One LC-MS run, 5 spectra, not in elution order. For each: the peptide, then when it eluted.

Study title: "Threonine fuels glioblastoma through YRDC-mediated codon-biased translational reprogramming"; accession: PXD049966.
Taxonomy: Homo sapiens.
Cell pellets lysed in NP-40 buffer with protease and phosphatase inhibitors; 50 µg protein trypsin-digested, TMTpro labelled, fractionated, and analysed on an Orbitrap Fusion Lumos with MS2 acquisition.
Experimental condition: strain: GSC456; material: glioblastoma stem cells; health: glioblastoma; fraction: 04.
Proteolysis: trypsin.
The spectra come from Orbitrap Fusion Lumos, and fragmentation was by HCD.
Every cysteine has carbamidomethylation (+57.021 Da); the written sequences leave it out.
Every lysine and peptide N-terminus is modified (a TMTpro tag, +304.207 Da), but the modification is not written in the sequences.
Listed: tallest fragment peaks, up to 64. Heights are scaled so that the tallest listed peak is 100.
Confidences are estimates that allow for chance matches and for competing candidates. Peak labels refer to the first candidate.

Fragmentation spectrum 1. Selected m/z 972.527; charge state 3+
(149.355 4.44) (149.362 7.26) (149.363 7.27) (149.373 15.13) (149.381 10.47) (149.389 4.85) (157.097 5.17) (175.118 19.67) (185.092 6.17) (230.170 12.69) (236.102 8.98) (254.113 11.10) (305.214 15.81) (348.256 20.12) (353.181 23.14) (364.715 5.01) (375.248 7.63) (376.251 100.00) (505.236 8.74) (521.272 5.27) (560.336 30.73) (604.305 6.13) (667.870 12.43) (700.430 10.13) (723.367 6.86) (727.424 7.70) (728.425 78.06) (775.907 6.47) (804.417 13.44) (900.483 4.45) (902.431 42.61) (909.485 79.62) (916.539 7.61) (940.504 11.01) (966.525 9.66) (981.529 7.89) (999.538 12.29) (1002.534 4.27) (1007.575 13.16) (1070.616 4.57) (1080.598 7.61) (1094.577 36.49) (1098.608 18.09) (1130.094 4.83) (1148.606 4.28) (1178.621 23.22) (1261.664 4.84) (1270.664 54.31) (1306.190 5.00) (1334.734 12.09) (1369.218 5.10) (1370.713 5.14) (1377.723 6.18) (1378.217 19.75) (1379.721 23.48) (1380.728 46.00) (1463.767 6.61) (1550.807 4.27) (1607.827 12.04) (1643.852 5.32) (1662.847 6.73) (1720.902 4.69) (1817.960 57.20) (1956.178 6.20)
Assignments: 175.118 y1, 505.236 y4, 604.305 y5, 902.431 y8, 1334.734 y9, 667.870 y9++, 1463.767 y10, 1550.807 y11, 775.907 y11++, 1607.827 y12, 804.417 y12++, 1720.902 y13, 1817.960 y14, 909.485 y14++, 1002.534 y16++, 1094.577 y18++, 1130.094 y19++, 1178.621 y20++, 1270.664 y22++, 376.251 b1, 560.336 b3, 728.425 b5, 999.538 b8, 1098.608 b9, 1007.575 b15++, 900.483 y14-H2O++, 1261.664 y22-H2O++, 981.529 b8-H2O, 1080.598 b9-H2O, 348.256 a1, 700.430 a5, 1070.616 a9, 966.525 p-H2O+++, 157.097 int. PS-CO, 185.092 int. PS, 353.181 int. PSPA, 916.539 int. PLGSEK, 305.214 intact tag
Best hit: APSPAPSSVPLGSEKPSNVSQDR
P(correct): 0.99
Retention time: 66.3 min

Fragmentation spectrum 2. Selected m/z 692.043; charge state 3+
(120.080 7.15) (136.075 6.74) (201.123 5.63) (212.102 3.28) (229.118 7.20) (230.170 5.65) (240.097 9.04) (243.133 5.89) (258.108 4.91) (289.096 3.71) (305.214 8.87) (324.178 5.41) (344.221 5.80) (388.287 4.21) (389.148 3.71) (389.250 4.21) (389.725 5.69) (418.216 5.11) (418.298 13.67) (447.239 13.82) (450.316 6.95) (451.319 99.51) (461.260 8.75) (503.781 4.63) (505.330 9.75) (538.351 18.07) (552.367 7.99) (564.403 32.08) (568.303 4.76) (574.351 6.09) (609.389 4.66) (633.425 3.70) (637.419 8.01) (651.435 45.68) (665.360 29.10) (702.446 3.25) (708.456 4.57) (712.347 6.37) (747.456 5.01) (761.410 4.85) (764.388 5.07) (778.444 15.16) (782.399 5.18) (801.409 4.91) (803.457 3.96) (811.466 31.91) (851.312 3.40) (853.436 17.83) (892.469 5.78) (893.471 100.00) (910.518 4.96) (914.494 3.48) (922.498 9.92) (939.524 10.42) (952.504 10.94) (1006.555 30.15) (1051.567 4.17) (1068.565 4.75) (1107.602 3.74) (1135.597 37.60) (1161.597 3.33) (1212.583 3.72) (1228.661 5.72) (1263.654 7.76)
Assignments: 451.319 y1, 564.403 y2, 651.435 y3, 811.466 y4, 939.524 y5, 1068.565 y6, 418.298 b1, 505.330 b2, 665.360 b3, 778.444 b4, 893.471 b5, 1006.555 b6, 1135.597 b7, 1263.654 b8, 633.425 y3-H2O, 922.498 y5-NH3, 461.260 y5-H2O++, 1107.602 a7, 201.123 int. SL, 229.118 int. LD, 240.097 int. EQ-H2O, 243.133 int. LE, 258.108 int. EQ, 289.096 int. QC, 389.148 int. CLD, 305.214 intact tag
Best hit: LSCLDLEQCSLK
P(correct): 0.99
Retention time: 99.1 min

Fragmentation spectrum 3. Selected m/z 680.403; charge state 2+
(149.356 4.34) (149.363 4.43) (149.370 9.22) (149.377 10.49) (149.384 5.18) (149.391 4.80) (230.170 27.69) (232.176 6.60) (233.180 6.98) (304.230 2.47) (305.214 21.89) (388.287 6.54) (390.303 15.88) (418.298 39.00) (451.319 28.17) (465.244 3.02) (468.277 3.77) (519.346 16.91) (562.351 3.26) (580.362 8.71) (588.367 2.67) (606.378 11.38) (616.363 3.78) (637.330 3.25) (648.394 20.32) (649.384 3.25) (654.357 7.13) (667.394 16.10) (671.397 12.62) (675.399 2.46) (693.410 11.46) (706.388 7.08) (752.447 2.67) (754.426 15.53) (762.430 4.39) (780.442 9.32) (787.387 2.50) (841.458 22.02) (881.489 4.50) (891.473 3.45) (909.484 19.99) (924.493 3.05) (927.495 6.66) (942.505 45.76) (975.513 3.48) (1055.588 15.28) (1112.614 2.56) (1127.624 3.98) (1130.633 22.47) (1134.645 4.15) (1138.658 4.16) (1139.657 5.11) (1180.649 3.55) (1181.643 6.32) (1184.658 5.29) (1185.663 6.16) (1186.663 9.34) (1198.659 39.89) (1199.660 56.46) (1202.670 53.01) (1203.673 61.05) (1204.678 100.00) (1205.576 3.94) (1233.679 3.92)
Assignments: 451.319 y1, 580.362 y2, 667.394 y3, 754.426 y4, 841.458 y5, 942.505 y6, 418.298 b1, 519.346 b2, 606.378 b3, 693.410 b4, 780.442 b5, 909.484 b6, 562.351 y2-H2O, 649.384 y3-H2O, 924.493 y6-H2O, 588.367 b3-H2O, 675.399 b4-H2O, 762.430 b5-H2O, 891.473 b6-H2O, 390.303 a1, 752.447 a5, 881.489 a6, 671.397 p-H2O++, 305.214 intact tag
Best hit: LTSSSEK
P(correct): 0.99
Retention time: 45.1 min

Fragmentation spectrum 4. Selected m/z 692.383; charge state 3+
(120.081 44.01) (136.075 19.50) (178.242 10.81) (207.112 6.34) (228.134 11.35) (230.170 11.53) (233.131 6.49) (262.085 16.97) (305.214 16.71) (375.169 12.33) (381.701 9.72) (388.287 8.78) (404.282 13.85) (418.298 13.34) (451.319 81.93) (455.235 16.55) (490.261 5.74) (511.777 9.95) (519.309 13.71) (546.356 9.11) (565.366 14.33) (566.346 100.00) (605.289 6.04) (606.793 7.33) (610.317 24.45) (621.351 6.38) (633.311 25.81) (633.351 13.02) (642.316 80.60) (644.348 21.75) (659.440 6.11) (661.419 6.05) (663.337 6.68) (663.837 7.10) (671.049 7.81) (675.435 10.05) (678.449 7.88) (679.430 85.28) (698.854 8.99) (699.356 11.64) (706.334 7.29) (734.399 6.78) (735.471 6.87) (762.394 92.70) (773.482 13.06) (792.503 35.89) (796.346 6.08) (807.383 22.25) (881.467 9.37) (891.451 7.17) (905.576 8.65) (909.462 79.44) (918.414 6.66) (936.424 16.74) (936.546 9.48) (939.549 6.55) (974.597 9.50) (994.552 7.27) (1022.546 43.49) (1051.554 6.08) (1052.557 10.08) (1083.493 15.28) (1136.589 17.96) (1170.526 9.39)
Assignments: 451.319 y1, 566.346 y2, 679.430 y3, 939.549 y5, 404.282 b1, 519.309 b2, 633.351 b3, 762.394 b4, 909.462 b5, 1022.546 b6, 1136.589 b7, 661.419 y3-H2O, 891.451 b5-H2O, 734.399 a4, 881.467 a5, 994.552 a6, 671.049 p-CH4SO+++, 228.134 int. LN, 262.085 int. NM[+15.9949], 375.169 int. LNM[+15.9949], 120.081 F immonium, 305.214 intact tag
Best hit: VDNEFLNM[+15.9949]LLDK
P(correct): 0.99
Probable co-eluting peptide: LFIGGLSFETTDDSLR (3+), giving 490.261 y4, 565.366 b2, 605.289 y5, 678.449 b3, 706.334 y6, 735.471 b4, 807.383 y7, 905.576 b6, 936.424 y8, 1083.493 y9, 1170.526 y10
Retention time: 129.3 min

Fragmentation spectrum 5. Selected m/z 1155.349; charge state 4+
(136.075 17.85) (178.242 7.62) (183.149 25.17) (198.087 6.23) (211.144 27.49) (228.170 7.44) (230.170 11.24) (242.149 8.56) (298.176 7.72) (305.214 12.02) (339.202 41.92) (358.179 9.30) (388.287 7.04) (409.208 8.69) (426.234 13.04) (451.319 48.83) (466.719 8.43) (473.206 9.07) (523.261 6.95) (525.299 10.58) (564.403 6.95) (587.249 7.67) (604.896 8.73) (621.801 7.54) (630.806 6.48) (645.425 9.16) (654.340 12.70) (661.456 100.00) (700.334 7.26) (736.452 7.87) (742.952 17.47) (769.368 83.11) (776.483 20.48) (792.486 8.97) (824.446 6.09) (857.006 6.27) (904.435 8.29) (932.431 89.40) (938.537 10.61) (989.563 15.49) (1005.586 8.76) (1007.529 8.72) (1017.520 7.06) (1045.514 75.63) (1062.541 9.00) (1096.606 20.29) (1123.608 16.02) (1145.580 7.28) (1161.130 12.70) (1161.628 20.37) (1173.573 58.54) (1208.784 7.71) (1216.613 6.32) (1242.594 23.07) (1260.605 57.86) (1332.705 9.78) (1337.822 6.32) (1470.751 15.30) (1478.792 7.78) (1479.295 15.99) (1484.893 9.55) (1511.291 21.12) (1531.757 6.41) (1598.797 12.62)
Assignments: 451.319 y1, 564.403 y2, 661.456 y3, 776.483 y4, 1208.784 y5, 604.896 y5++, 1337.822 y6, 1484.893 y7, 742.952 y7++, 792.486 y8++, 857.006 y9++, 938.537 y10++, 1096.606 y13++, 1161.130 y14++, 1007.529 y20+++, 525.299 b2, 654.340 b3, 769.368 b4, 932.431 b5, 1045.514 b6, 1173.573 b7, 1260.605 b8, 1470.751 b10, 1598.797 b11, 1242.594 b8-H2O, 904.435 a5, 1017.520 a6, 1145.580 a7, 183.149 int. PL-CO, 211.144 int. PL, 242.149 int. LQ, 298.176 int. SPL, 339.202 int. PLQ, 358.179 int. PLM[+15.9949], 426.234 int. LQSP, 473.206 int. PLM[+15.9949]D, 587.249 int. PLM[+15.9949]DN, 700.334 int. PLM[+15.9949]DNL, 824.446 int. FEKD, 136.075 Y immonium, 305.214 intact tag, 1161.628 y14++ isotope
Best hit: GYEDYLQSPLQPLM[+15.9949]DNLESQTYEVFEKDPIK
P(correct): 0.99
Retention time: 131.2 min